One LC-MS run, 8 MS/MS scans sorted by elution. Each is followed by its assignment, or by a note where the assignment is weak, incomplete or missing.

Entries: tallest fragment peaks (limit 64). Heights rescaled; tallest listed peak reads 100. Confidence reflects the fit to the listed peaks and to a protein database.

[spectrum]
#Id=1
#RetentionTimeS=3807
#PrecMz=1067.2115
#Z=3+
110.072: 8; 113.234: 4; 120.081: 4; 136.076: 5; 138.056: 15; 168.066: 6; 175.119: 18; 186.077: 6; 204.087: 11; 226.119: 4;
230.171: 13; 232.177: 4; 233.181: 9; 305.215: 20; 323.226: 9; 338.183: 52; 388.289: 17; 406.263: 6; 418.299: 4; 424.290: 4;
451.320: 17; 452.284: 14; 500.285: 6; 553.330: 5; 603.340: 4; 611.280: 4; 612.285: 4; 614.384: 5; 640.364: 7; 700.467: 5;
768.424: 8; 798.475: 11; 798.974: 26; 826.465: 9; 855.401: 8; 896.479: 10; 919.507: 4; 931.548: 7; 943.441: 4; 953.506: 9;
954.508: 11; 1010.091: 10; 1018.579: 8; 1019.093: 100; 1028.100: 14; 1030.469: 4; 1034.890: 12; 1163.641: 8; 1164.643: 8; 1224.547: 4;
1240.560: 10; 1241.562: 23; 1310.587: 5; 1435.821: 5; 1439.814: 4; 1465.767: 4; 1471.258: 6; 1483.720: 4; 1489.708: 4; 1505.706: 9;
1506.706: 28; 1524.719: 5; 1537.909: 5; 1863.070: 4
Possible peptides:
1. [TMTpro]-FTSQQGPIK[TMTpro]PVS[Phospho]PNSSPFGTDYR selected as M+1 (confidence 90%)
PTMs: a TMTpro tag on the N-terminus, a TMTpro tag on K9 and phosphorylation on S12; Intensity explained: 46%; Neutral mass: 3198.613 Da (M+1 peak); Order taken from the database: P7-I8, P10-S12, P13-S16, P17-F18, G19-D21
Annotation: 338.183 -> y2, 1506.706 -> y14-H3PO4 M+1, 798.974 -> b9²⁺ M+1, 1241.562 -> y11 M+1, 305.215 -> cleaved tag, 175.119 -> y1, 452.284 -> b1, 954.508 -> b6 M+1, 798.475 -> b9²⁺, 1240.560 -> y11, 896.479 -> b5, 953.506 -> b6, 1505.706 -> y14-H3PO4, 1164.643 -> b8 M+1, 855.401 -> y7, 1163.641 -> b8, 768.424 -> b4, 640.364 -> b3, 553.330 -> b2, 136.076 -> Y immonium, 700.467 -> int GPIK[TMTpro], 612.285 -> y5 M+1, 611.280 -> y5, 424.290 -> a1, 120.081 -> F immonium

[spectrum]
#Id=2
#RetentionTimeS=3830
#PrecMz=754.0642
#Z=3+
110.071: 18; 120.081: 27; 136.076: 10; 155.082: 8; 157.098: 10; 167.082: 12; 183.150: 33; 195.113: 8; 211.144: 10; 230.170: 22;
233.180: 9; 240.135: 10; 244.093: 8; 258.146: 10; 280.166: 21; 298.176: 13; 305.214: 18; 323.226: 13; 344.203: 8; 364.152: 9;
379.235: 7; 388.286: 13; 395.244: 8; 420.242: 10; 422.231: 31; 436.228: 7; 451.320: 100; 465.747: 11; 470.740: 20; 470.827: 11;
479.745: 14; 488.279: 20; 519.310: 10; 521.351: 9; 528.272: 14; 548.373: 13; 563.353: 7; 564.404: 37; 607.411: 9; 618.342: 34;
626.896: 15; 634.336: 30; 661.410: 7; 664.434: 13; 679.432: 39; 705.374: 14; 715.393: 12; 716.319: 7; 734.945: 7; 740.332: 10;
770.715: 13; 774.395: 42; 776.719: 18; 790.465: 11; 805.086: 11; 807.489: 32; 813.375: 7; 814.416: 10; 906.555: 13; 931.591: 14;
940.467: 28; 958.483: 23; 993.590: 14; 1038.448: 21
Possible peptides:
1. [TMTpro]-DVDAS[Phospho]PSPLSVQDLK[TMTpro] selected as M+1 (confidence 98%)
PTMs: a TMTpro tag on the N-terminus, phosphorylation on S5 and a TMTpro tag on K15; Intensity explained: 42%; Neutral mass: 2259.171 Da (M+1 peak); Order taken from the database: S5-L9
Annotation: 451.320 -> y1, 774.395 -> b5-H3PO4, 679.432 -> y3, 564.404 -> y2, 807.489 -> y4, 634.336 -> b3, 958.483 -> b7-H3PO4, 280.166 -> int SPL-H2O, 1038.448 -> b7-H2O, 305.214 -> cleaved tag, 705.374 -> b4, 993.590 -> y6, 298.176 -> int SPL, 906.555 -> y5, 790.465 -> y4-NH3, 420.242 -> b1, 519.310 -> b2, 395.244 -> y4-H2O²⁺

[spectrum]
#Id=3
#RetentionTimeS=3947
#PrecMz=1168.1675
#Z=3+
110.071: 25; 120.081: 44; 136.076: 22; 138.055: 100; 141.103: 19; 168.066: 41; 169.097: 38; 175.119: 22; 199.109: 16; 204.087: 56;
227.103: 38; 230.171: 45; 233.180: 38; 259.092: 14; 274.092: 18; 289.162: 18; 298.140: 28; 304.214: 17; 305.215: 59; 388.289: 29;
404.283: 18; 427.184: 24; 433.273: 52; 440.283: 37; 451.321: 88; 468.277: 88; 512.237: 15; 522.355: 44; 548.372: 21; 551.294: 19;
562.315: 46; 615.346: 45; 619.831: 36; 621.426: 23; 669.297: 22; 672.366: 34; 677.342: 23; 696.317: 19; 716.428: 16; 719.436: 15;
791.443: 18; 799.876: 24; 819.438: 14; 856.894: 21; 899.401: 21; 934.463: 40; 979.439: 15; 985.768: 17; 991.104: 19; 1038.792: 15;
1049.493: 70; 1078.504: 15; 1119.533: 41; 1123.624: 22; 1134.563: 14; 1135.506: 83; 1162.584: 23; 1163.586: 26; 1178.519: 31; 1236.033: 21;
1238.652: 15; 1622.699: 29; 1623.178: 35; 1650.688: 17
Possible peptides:
1. [TMTpro]-YFGFDDLSES[Phospho]EDDEDDDC[Carbamidomethyl]QVERK[TMTpro] selected as M+1 (confidence 55%)
2. [TMTpro]-YFGFDDLS[Phospho]ESEDDEDDDC[Carbamidomethyl]QVERK[TMTpro] selected as M+1 (confidence 45%)
The peaks do not settle the modification site.
Neutral mass: 3501.481 Da (M+1 peak)
Annotation for the first candidate: 468.277 -> b1, 451.321 -> y1, 1049.493 -> b6, 305.215 -> cleaved tag, 562.315 -> y6²⁺, 615.346 -> b2, 120.081 -> F immonium, 934.463 -> b5, 440.283 -> a1, 619.831 -> y7²⁺, 672.366 -> b3, 1163.586 -> b7 M+1, 1162.584 -> b7, 677.342 -> y8²⁺, 1123.624 -> y6, 136.076 -> Y immonium, 856.894 -> y11²⁺, 791.443 -> a4, 304.214 -> y2²⁺, 719.436 -> y3-NH3, 1238.652 -> y7, 819.438 -> b4

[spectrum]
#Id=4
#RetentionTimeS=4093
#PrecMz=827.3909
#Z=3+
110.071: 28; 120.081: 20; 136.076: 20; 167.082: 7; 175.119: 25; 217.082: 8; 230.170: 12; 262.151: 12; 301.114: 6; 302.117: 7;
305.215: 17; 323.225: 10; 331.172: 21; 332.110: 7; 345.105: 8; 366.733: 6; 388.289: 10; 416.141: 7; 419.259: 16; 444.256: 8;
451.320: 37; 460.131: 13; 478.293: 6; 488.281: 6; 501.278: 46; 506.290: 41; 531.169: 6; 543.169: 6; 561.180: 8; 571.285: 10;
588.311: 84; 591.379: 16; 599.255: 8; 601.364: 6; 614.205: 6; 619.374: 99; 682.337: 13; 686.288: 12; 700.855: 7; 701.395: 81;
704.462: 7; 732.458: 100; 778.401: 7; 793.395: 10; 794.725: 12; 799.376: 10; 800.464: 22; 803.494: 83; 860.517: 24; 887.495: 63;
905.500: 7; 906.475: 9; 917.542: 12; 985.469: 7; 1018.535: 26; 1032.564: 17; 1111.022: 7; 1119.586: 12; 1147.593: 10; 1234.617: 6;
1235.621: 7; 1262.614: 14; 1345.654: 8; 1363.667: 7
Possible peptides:
1. [TMTpro]-NSLLAGGDDDTMSVISGIS[Phospho]SR selected as M+1 (confidence 75%)
2. [TMTpro]-NSLLAGGDDDTMSVISGISS[Phospho]R selected as M+1 (confidence 15%)
The peaks do not settle the modification site.
Neutral mass: 2479.151 Da (M+1 peak)
Annotation for the first candidate: 732.458 -> b4, 619.374 -> b3, 588.311 -> y6-H3PO4, 803.494 -> b5, 701.395 -> y7-H3PO4, 887.495 -> y9-H3PO4, 501.278 -> y5-H3PO4, 506.290 -> b2, 1018.535 -> y10-H3PO4, 175.119 -> y1, 860.517 -> b6, 800.464 -> y8-H3PO4, 331.172 -> y3-H3PO4, 1032.564 -> b8, 305.215 -> cleaved tag, 591.379 -> a3, 419.259 -> b1, 1262.614 -> b10, 686.288 -> y6, 1119.586 -> y11-H3PO4, 262.151 -> y2, 917.542 -> b7, 799.376 -> y7, 1147.593 -> b9, 217.082 -> int DT, 444.256 -> y4-H3PO4, 599.255 -> y5, 1345.654 -> b11-H2O, 345.105 -> int GGDD, 704.462 -> a4, 1363.667 -> b11, 1235.621 -> y12-H3PO4 M+1, 985.469 -> y9, 332.110 -> int DDT, 478.293 -> a2, 488.281 -> b2-H2O, 301.114 -> int AGGD, 1234.617 -> y12-H3PO4, 601.364 -> b3-H2O

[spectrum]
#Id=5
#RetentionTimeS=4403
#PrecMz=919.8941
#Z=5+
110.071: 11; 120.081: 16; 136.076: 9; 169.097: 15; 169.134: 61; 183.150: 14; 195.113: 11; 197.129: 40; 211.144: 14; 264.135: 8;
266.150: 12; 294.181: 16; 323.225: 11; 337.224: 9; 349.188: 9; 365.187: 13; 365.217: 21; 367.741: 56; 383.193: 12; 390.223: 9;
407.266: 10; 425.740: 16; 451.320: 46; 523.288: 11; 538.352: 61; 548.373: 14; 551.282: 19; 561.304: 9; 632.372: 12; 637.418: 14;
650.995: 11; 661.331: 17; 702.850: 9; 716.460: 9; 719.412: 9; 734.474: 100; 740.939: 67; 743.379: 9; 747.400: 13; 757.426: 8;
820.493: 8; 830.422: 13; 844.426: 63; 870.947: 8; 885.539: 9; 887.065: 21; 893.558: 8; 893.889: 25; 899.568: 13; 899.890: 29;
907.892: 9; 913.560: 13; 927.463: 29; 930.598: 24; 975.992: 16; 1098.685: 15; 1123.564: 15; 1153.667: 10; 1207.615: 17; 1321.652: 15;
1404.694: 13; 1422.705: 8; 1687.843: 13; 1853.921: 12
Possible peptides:
1. [TMTpro]-MEYGPRPADTPPAPS[Phospho]PPPTPAPVPVPLPPSTPAPVPVSK[TMTpro] selected as M+1 (confidence 90%)
PTMs: a TMTpro tag on the N-terminus, phosphorylation on S15 and a TMTpro tag on K39; Intensity explained: 71%; Neutral mass: 4594.434 Da (M+1 peak); Order taken from the database: M1-D9, P11-A13, P14-L27, P28-T31, P32-A33, P34-V35
Annotation: 734.474 -> y4, 740.939 -> y12²⁺, 844.426 -> b13²⁺, 169.134 -> int PV-CO, 538.352 -> y2, 367.741 -> y4²⁺, 451.320 -> y1, 197.129 -> int PV, 927.463 -> b15-H3PO4²⁺, 930.598 -> y6, 365.217 -> int PAPV, 551.282 -> int PPSTPA, 1207.615 -> b21-H3PO4²⁺, 661.331 -> b9²⁺, 294.181 -> int PVP, 975.992 -> b16-H3PO4²⁺, 1098.685 -> y8, 1123.564 -> b19-H3PO4²⁺, 169.097 -> int PA, 1321.652 -> b9, 637.418 -> y3, 183.150 -> int PL-CO, 211.144 -> int PL, 1687.843 -> b13, 1404.694 -> b10-H2O, 1853.921 -> b15-H3PO4, 266.150 -> int PPA, 383.193 -> int PPST, 195.113 -> int PP, 407.266 -> int PVPL, 561.304 -> int PPPTPA, 136.076 -> Y immonium, 716.460 -> y4-H2O, 702.850 -> b10-H2O²⁺, 1422.705 -> b10

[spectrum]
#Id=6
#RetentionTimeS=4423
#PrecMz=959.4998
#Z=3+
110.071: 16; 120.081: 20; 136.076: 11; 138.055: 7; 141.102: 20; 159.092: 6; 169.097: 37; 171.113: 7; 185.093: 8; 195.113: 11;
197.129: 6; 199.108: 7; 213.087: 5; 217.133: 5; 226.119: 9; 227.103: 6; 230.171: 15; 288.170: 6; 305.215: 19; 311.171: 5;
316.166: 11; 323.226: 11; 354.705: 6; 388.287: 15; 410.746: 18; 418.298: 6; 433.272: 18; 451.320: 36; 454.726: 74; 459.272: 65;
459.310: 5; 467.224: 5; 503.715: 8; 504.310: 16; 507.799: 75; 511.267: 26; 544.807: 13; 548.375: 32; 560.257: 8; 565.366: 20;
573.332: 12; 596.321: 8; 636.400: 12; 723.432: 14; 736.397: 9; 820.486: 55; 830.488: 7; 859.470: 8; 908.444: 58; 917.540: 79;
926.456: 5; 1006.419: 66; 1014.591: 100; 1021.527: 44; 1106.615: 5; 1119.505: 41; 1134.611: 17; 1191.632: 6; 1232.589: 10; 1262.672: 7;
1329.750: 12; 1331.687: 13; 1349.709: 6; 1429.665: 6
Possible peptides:
1. [TMTpro]-QAS[Phospho]YGDLIGASVPAFPPPSANK[TMTpro] selected as M+1 (confidence 99%)
PTMs: a TMTpro tag on the N-terminus, phosphorylation on S3 and a TMTpro tag on K22; Intensity explained: 74%; Neutral mass: 2875.478 Da (M+1 peak); Order taken from the database: S3-D6, G9-V12, P13-F15
Annotation: 1014.591 -> y7, 917.540 -> y6, 507.799 -> y7²⁺, 1006.419 -> b6, 459.272 -> y6²⁺, 908.444 -> b6-H3PO4, 820.486 -> y5, 1021.527 -> b7-H3PO4, 1119.505 -> b7, 169.097 -> int PA, 451.320 -> y1, 141.102 -> int PA-CO, 120.081 -> F immonium, 565.366 -> y2, 305.215 -> cleaved tag, 433.272 -> b1, 410.746 -> y5²⁺, 1134.611 -> b8-H3PO4, 504.310 -> b2, 723.432 -> y4, 1329.750 -> y10, 573.332 -> b3-H3PO4, 636.400 -> y3, 136.076 -> Y immonium, 195.113 -> int PP, 316.166 -> int PAF, 1232.589 -> b8, 736.397 -> b4-H3PO4, 185.093 -> int PS, 1262.672 -> b10-H3PO4, 171.113 -> int IG, 1191.632 -> b9-H3PO4, 197.129 -> int VP, 1429.665 -> b11-H2O, 1349.709 -> b11-H3PO4, 467.224 -> int PPSAN

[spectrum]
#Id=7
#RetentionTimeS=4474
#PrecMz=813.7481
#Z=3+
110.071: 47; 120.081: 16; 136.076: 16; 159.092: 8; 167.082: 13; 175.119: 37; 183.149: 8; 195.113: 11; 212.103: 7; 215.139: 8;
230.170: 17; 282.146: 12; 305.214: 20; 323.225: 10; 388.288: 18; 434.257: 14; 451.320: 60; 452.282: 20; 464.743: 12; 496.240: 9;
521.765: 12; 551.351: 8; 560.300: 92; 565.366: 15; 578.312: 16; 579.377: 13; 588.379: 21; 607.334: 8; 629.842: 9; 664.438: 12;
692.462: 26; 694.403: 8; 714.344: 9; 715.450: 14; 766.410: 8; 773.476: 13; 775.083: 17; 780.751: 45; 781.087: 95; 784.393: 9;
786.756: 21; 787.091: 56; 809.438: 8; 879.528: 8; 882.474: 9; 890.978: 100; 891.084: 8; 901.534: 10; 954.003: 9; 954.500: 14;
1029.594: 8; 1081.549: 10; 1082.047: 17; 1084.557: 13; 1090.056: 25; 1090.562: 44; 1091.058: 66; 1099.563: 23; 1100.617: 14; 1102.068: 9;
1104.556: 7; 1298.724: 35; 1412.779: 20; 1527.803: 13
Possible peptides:
1. [TMTpro]-EGS[Phospho]PRDNPTAQQIMQLLR selected as M+1 (confidence 99%)
PTMs: a TMTpro tag on the N-terminus and phosphorylation on S3; Intensity explained: 43%; Neutral mass: 2438.222 Da (M+1 peak); Order taken from the database: G2-S3, P4-R5, P8-T9, I13-L17
Annotation: 890.978 -> y15²⁺, 781.087 -> parent-H3PO4³⁺ M+1, 560.300 -> b3-H3PO4, 780.751 -> parent-H3PO4³⁺, 175.119 -> y1, 1298.724 -> y11, 1412.779 -> y12, 305.214 -> cleaved tag, 1100.617 -> y9, 434.257 -> b1, 954.500 -> y17-H3PO4²⁺ M+1, 1527.803 -> y13, 773.476 -> y6, 521.765 -> b7-H3PO4²⁺, 464.743 -> b6-H3PO4²⁺, 901.534 -> y7, 784.393 -> b12-H3PO4²⁺, 882.474 -> y15-NH3²⁺, 954.003 -> y17-H3PO4²⁺, 1029.594 -> y8

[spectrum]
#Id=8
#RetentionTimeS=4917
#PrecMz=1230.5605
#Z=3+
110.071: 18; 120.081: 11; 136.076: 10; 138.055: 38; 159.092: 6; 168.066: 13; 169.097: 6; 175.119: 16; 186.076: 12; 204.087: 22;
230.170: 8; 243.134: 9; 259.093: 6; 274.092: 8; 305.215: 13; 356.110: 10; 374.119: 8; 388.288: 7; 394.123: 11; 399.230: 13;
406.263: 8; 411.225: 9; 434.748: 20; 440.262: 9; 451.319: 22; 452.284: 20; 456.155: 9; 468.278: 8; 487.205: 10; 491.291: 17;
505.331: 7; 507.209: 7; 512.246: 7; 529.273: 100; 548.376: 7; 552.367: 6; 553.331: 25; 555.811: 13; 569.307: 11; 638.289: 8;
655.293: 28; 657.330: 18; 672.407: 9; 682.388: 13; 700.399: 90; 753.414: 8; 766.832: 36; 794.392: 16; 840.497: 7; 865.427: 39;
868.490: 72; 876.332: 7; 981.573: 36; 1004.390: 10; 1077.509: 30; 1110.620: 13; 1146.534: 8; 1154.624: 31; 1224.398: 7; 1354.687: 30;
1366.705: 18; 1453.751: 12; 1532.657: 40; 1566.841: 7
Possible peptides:
1. [TMTpro]-FTFPALEEDVIYDDVPC[Carbamidomethyl]ES[Phospho]PDAHQPGAER selected as M+1 (confidence 99%)
PTMs: a TMTpro tag on the N-terminus, carbamidomethylation on C17 and phosphorylation on S19; Intensity explained: 70%; Neutral mass: 3688.660 Da (M+1 peak); Order taken from the database: P4-A5, E8-D9, Y12-S19, P20-D21, P25-E28
Annotation: 529.273 -> y5, 700.399 -> b3, 868.490 -> b5, 1532.657 -> y14-H3PO4, 865.427 -> y8, 766.832 -> y14-H3PO4²⁺, 981.573 -> b6, 1077.509 -> y10, 1354.687 -> b9, 655.293 -> int PALEED, 553.331 -> b2, 452.284 -> b1, 110.071 -> H immonium, 657.330 -> y6, 175.119 -> y1, 794.392 -> y7, 1110.620 -> b7, 305.215 -> cleaved tag, 682.388 -> b3-H2O, 1453.751 -> b10, 394.123 -> int YDD, 120.081 -> F immonium, 487.205 -> int LEED, 136.076 -> Y immonium, 356.110 -> int EED-H2O, 243.134 -> int LE, 411.225 -> int PALE, 672.407 -> a3, 374.119 -> int EED, 1146.534 -> y11-H3PO4, 638.289 -> y12-H3PO4²⁺, 1566.841 -> b11, 840.497 -> a5, 507.209 -> int IYDD, 512.246 -> y5-NH3, 259.093 -> int EE, 169.097 -> int PA

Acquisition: Sample origin: Homo sapiens. Recorded for this sample: strain: HEC-50B; material: cells; time: 12 days culture; extract: phosphopeptides (Fe-NTA enrichment); mixed conditions: wild type and MAPK14 knockout, 2D monolayer and 3D spheroid; fraction: 3. Peptides were generated by digestion with trypsin. Mass spectrometer: Orbitrap Exploris 480. Fragmentation method: HCD.